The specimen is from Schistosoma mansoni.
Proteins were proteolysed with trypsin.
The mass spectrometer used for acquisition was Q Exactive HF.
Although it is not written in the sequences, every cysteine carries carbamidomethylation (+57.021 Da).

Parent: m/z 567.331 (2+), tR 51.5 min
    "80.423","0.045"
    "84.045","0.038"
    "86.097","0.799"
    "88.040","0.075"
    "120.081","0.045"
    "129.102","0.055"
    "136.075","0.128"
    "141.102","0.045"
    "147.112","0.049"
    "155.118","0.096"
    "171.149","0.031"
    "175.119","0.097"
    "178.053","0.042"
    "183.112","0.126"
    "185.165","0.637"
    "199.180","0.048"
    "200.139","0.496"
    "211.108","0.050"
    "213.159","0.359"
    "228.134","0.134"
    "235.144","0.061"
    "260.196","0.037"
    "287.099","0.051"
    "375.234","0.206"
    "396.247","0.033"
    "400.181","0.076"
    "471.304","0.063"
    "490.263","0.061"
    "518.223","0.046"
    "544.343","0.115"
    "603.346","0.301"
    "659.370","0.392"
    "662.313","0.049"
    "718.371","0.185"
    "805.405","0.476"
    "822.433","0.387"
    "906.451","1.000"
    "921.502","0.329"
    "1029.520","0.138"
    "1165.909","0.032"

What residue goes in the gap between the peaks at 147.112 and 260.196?
The gap equals 113.084 and corresponds to leucine or isoleucine (L/I), which has a residue mass of 113.084.

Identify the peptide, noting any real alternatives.
LVVYN(deam)GNLIK
Probability correct: 0.98

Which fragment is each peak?
y1 147.112
y2 260.196
y5 544.343
y6 659.370
y7 822.433
y8 921.502
b2 213.159
y1-H2O 129.102
y7-NH3 805.405
a2 185.165
internal-NL-CO 200.139
internal-NL 228.134
internal-N(deam)GN 287.099
internal-N(deam)GNL 400.181
imm L/I 86.097
imm Y 136.075

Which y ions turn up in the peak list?
y1, y2, y5, y6, y7 and y8.

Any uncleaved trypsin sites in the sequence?
Zero.